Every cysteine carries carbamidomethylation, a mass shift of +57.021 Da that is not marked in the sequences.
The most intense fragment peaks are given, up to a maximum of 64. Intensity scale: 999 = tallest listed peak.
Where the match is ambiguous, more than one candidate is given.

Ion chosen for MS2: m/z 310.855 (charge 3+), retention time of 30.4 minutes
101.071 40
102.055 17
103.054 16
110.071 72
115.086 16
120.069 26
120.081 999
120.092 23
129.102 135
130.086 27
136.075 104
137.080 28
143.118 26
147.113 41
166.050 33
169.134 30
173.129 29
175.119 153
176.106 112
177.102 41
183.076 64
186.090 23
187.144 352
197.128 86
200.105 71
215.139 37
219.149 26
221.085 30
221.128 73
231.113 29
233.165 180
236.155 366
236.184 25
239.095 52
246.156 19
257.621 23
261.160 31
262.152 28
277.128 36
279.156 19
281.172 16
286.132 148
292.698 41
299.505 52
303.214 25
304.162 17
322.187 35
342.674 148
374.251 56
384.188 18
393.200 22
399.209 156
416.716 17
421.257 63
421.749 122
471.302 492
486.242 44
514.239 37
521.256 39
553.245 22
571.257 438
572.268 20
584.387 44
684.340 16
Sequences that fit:
* AQFLPAKR (99%)
Mods: none
Elemental formula: C43H71N13O10
Calculated mass: 929.5447 Da
Matched intensity: 48%
Order not shown by the fragments: A1-Q2
Annotation:
mz,ion
101.071,imm(Q)
120.081,imm(F)
175.119,y1
183.076,b2-17
200.105,b2
233.165,internal FL-28
236.155,y4^2
261.160,internal FL
292.698,y5^2
303.214,y2
374.251,y3
421.749,y7-17^2
471.302,y4
584.387,y5
Likely also present: FTIGDHSR, 3+, precursor 311.49. Ions: y2 262.152, y3 399.209, y4 514.239, y5 571.257, y6 684.340

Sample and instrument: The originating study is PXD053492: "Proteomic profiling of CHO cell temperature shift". Taxon: Cricetulus griseus. Experimental condition: strain: CHO-K1 (monoclonal antibody producing); material: cells; medium: SFM-II; treatment: 37 °C (no shift). Digest: trypsin. Spectra from Orbitrap Eclipse, fragmentation method HCD.